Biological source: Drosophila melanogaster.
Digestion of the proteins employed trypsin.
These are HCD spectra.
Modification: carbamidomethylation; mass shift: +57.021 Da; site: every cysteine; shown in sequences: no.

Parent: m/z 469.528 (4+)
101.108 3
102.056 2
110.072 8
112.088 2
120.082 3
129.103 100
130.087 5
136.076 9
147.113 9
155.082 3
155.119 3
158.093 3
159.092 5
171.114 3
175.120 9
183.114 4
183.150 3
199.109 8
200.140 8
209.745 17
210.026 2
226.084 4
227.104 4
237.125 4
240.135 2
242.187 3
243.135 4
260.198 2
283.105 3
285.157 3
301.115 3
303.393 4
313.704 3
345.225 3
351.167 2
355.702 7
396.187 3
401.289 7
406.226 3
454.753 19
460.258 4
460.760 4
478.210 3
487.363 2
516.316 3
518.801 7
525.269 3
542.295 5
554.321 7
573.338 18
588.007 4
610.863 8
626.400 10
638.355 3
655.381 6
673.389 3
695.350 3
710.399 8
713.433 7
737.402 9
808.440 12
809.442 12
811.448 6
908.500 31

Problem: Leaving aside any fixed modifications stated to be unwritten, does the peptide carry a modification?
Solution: None to report.

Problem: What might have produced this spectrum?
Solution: LKENGLLAKPTHGDIIR
Chance of being right: 0.99
Competing matches: none

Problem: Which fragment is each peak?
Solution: 101.11 = imm. K, 102.06 = imm. E, 110.07 = imm. H, 112.09 = imm. R-NH3, 158.09 = y1-NH3, 175.12 = y1, 242.19 = b2, 283.11 = internal-ENG-H2O, 285.16 = internal-NGL, 301.12 = internal-ENG, 355.70 = y6++, 401.29 = y3, 406.23 = y7++, 454.75 = y8++, 516.32 = y4, 518.80 = y9++, 525.27 = b5-NH3, 542.30 = b5, 554.32 = y10++, 573.34 = y5, 588.01 = y16+++, 610.86 = y11++, 638.36 = b6-NH3, 655.38 = b6, 710.40 = y6, 811.45 = y7, 908.50 = y8

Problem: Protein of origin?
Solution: Ornithine aminotransferase, mitochondrial (Oat, Q9VW26), residues 389 to 405.

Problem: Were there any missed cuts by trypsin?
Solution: The peptide has 1, after K2.

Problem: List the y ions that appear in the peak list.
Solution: y1, y3, y4, y5, y6, y7, y8, y9, y10, y11 and y16.

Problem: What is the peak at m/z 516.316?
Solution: m/z 516.316 is labelled y4, which refers to the last 4 residues (DIIR), charge 1+.